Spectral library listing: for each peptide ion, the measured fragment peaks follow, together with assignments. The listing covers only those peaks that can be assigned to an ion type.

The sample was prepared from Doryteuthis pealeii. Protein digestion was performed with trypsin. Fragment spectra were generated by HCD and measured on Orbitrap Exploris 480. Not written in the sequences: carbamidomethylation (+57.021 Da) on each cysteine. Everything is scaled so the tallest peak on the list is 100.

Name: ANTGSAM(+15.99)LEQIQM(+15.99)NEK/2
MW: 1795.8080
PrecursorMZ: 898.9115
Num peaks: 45
159.076 16 int(TG)
169.061 27 b2-NH3
186.087 89 b2
198.087 19 int(NT-H2O)
216.098 30 int(NT)
219.080 23 int(AM(+15.99))
228.098 22 int(TGS-H2O)
246.109 14 int(TGS)
258.145 19 y2-H2O
276.155 20 y2
287.135 31 b3
306.111 12 int(SAM(+15.99))
326.147 21 b4-H2O
373.172 14 y3-NH3
390.198 51 y3
413.178 23 b5-H2O
414.160 13 b5-NH3
473.236 37 y4-CH4SO
484.214 19 b6-H2O
485.199 19 b6-NH3
537.234 83 y4
601.294 42 y5-CH4SO
631.250 16 b7-H2O
632.230 22 b7-NH3
647.283 29 y5-H2O
648.263 40 y5-NH3
665.293 93 y5
714.378 37 y6-CH4SO
745.319 15 b8-NH3
778.376 63 y6
842.437 36 y7-CH4SO
889.409 36 y7-NH3
906.435 72 y7
971.479 61 y8-CH4SO
1017.466 17 y8-H2O
1035.477 100 y8
1084.563 58 y9-CH4SO
1148.562 76 y9
1231.599 62 y10-CH4SO
1295.598 35 y10
1302.636 44 y11-CH4SO
1366.639 22 y11
1389.671 25 y12-CH4SO
1446.691 23 y13-CH4SO
1510.693 16 y13
Estimated probability: 99%